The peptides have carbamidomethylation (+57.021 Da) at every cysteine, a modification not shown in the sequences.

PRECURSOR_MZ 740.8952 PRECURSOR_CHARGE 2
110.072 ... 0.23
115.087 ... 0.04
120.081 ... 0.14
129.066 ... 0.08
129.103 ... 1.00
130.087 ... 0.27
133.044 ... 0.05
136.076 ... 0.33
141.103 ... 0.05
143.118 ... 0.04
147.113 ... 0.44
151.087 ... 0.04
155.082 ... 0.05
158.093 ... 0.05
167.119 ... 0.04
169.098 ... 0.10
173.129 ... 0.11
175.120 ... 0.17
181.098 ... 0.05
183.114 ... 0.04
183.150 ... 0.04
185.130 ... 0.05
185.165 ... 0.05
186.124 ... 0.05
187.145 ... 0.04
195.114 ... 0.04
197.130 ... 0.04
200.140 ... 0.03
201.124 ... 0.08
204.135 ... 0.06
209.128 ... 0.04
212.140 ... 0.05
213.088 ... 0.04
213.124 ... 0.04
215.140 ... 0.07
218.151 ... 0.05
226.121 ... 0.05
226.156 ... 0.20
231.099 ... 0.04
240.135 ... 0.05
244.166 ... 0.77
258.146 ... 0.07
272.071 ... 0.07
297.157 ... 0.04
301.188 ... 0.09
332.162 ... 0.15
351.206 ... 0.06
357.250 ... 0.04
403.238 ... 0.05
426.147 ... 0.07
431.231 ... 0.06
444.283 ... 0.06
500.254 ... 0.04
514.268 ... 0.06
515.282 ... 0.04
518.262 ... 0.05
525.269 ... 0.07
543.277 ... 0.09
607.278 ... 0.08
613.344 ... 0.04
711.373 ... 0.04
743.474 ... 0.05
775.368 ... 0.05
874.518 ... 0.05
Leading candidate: KTETM(ox)PAYVSLPK, very high
Modified residues: oxidation on M5; Theoretical neutral mass: 1479.7643 Da; Error: +7.8 ppm; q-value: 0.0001; Protein match: Serine proteinase inhibitor A3K (SERPINA3K, P22323); Protein positions: 294-306; Species: Cavia porcellus; Order not fixed by the main ion series: K1-M5, P6-A7, Y8-V9
Assigned peaks: y1-H2O at 129.10, y1-NH3 at 130.09, immonium Y at 136.08, y1 at 147.11, b2-H2O at 212.14, b2-NH3 at 213.12, y2-H2O at 226.16, y2 at 244.17, internal PAY at 332.16, y3 at 357.25, internal PAYV at 431.23, y4 at 444.28, internal PAYVS at 518.26, b5-CH4SO at 543.28, b5 at 607.28, b7-CH4SO at 711.37, b7 at 775.37

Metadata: Species in the dataset: Rattus norvegicus and Cavia porcellus. Whole cochlear tissue from healthy guinea pigs and rats was profiled by label-free proteomics to build a cochlear proteome for each species and to compare protein expression between left and right ears. Proteins were separated by SDS-PAGE and gel slices analysed separately; only a subset of gel-slice runs from one animal per species is present here. Sample conditions: run type: fraction series; material: cochlea (whole tissue); health: healthy; extract: SDS-PAGE in-gel trypsin digest; fraction: gel slice 4. Protease used: trypsin. The instrument in this experiment was Q Exactive; ions were fragmented by HCD.